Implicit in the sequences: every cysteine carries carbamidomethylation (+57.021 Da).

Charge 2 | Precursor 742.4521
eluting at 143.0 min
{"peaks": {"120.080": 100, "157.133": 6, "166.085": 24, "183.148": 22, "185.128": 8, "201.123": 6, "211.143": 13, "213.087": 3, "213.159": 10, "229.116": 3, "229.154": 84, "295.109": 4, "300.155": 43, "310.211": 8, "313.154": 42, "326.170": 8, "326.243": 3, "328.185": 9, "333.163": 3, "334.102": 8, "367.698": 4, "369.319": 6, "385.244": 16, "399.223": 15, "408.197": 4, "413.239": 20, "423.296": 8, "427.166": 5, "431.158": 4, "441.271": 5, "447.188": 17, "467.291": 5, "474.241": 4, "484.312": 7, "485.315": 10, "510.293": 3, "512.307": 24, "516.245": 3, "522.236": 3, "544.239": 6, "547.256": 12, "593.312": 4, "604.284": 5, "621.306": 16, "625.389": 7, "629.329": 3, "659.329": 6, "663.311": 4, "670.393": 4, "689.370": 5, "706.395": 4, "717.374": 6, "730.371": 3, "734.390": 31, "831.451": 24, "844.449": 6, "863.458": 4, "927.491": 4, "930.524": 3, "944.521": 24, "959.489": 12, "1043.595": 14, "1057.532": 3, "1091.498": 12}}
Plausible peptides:
1. FM[+15.9949]INVLPIVLVPL (99%)
Chemical formula: C73H122N14O16S
Error: +0.8 ppm
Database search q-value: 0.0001
Neutral mass: 1482.890 Da
Peak identities:
120.08  imm F
229.15  y(2)
734.39  b(6)
944.52  b(8)
831.45  b(7)
621.31  b(5)
1043.60  b(9)
211.14  y(2)-H2O
213.16  VL internal
423.30  y(4)-H2O
310.21  y(3)-H2O
717.37  b(6)-NH3
604.28  b(5)-NH3
408.20  b(3)
670.39  b(6)-CH4SO
295.11  b(2)
927.49  b(8)-NH3
706.40  a(6)
474.24  M[+15.9949]INV internal
593.31  a(5)
326.24  IVL internal
522.24  b(4)

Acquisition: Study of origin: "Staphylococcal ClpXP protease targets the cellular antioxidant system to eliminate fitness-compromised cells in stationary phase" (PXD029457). In terms of species, the sample is from Staphylococcus aureus. The digest was prepared with trypsin. The measurements were made on Orbitrap Fusion Lumos.